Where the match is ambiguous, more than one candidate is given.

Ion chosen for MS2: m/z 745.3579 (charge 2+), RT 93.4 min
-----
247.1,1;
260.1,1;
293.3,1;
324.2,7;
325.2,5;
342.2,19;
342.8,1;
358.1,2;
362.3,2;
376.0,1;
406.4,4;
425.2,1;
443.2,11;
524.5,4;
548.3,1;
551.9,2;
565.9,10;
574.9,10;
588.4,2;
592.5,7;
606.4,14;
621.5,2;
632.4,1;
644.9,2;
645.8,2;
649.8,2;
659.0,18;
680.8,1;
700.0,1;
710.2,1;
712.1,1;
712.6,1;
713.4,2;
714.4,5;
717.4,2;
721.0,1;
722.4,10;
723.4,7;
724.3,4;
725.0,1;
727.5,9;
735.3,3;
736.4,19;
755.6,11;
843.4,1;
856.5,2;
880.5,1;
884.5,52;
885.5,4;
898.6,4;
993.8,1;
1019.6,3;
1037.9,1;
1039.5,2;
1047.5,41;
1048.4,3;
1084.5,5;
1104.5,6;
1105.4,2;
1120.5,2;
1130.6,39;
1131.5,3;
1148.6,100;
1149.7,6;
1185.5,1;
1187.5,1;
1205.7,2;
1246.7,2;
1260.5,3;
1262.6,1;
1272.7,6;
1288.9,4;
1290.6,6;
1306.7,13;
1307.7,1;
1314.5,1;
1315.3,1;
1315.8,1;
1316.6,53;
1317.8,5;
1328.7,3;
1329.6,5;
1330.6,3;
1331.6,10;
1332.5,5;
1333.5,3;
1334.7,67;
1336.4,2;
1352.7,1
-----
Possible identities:
1) (tmtpro)-TWYEYTWH | 99%
Modifications: a TMTpro tag on the N-terminus | Formula: C67[13C]7H93N13[15N]2O18 | Precursor mass error: +0.9 ppm | Explained intensity: 64% | Bond coverage: 7 of 7 | Protein: Cyclic nucleotide-gated channel beta-1 (Cngb1, E1AZ71) | Residues: 995-1002 | Protein's organism: Mus musculus | Observed mass: 1488.701 Da
Annotation:
| m/z | ion |
|---|---|
| 1148.6 | b6 |
| 1334.7 | b7 |
| 884.5 | b4 |
| 1047.5 | b5 |
| 1130.6 | b6-H2O |
| 342.2 | y2 |
| 736.4 | parent-H2O++ |
| 606.4 | y4 |
| 1306.7 | a7 |
| 443.2 | y3 |
| 755.6 | b3 |
| 727.5 | a3 |
| 324.2 | y2-H2O |
| 592.5 | b2 |
| 1149.7 | b6 isotope |
| 1084.5 | y7 |
| 406.4 | b1 |
| 885.5 | b4 isotope |
| 898.6 | y6 |
| 1019.6 | a5 |
| 1131.5 | b6-H2O isotope |
| 1048.4 | b5 isotope |
| 735.3 | y5 |
| 717.4 | y5-H2O |

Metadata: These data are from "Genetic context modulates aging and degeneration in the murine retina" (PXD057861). Species sampled: Mus musculus. Proteomics part of a multi-omics study of retinal aging across nine genetically diverse mouse strains (C57BL/6J, 129S1/SvImJ, NZO/HlLtJ, WSB/EiJ, CAST/EiJ, PWK/PhJ, NOD/ShiLtJ, A/J, BALB/cJ) at 4, 12 and 18+ months in both sexes. Retinal samples were randomized into TMTpro 16-plex multiplexes with a pooled carrier channel, so each run mixes strains and ages. Sample conditions: material: retina; mixed conditions: nine mouse strains at 4, 12 and 18 months, both sexes, plus pooled carrier channel. The proteins were cleaved with trypsin. The mass spectrometer used was Orbitrap Eclipse, with CID as the fragmentation method. The fragment scans are low resolution (about ±0.5 m/z).